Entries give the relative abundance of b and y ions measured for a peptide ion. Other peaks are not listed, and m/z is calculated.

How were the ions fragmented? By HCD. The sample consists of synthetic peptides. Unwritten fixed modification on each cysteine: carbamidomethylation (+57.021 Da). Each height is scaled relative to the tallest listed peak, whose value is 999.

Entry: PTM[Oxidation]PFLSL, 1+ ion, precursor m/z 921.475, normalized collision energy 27
332.218;60 y3
346.143;899 b3
576.339;999 y5
590.264;420 b5
703.348;529 b6
723.375;140 y6
790.380;190 b7

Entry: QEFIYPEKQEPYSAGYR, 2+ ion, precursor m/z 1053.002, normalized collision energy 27
175.119;36 y1
258.108;143 b2
395.204;36 y3
405.177;392 b3
466.241;36 y4
518.261;268 b4
553.273;18 y5
664.318;54 y11 2+
681.324;143 b5
712.844;232 y12 2+
794.376;214 y13 2+
813.389;232 y7
850.918;71 y14 2+
924.452;232 y15 2+
942.432;107 y8
988.973;54 y16 2+
1070.490;161 y9
1198.585;107 y10
1292.616;54 b10
1327.628;36 y11
1424.680;999 y12
1587.744;285 y13
1700.828;54 y14
1930.886;18 b16

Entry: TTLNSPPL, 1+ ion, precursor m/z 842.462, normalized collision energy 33
203.103;30 b2
229.155;250 y2
326.207;999 y3
413.239;70 y4
430.230;10 b4
517.262;40 b5

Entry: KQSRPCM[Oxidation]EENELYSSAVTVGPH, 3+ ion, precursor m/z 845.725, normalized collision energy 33
156.077;629 y1
253.130;559 y2
257.161;40 b2
310.151;999 y3
409.219;330 y4
500.294;100 b4
510.267;410 y5
517.231;60 b8 2+
581.753;100 b9 2+
609.336;140 y6
638.774;270 b10 2+
680.373;130 y7
703.295;490 b11 2+
759.837;240 b12 2+
767.405;210 y8
841.369;90 b13 2+
854.437;440 y9
884.885;40 b14 2+
1017.500;310 y10
1130.584;60 y11
1162.498;40 b9
1405.583;30 b11

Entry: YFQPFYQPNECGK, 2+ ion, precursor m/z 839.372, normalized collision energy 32
147.113;30 y1
204.134;40 y2
311.139;230 b2
364.165;120 y3
439.198;120 b3
493.208;60 y4
536.250;110 b4
607.250;40 y5
620.277;70 y10 2+
683.319;10 b5
704.303;999 y6
832.362;60 y7
846.382;10 b6
995.425;150 y8
1142.494;80 y9
1239.546;569 y10

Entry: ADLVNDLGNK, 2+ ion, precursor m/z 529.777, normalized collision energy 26
147.113;30 y1
187.071;140 b2
261.156;30 y2
300.155;430 b3
318.177;120 y3
380.203;20 y7 2+
399.224;80 b4
431.261;100 y4
436.745;150 y8 2+
494.259;20 y9 2+
513.267;10 b5
546.288;100 y5
628.294;10 b6
660.331;999 y6
741.378;20 b7
759.400;609 y7
872.484;230 y8
987.511;50 y9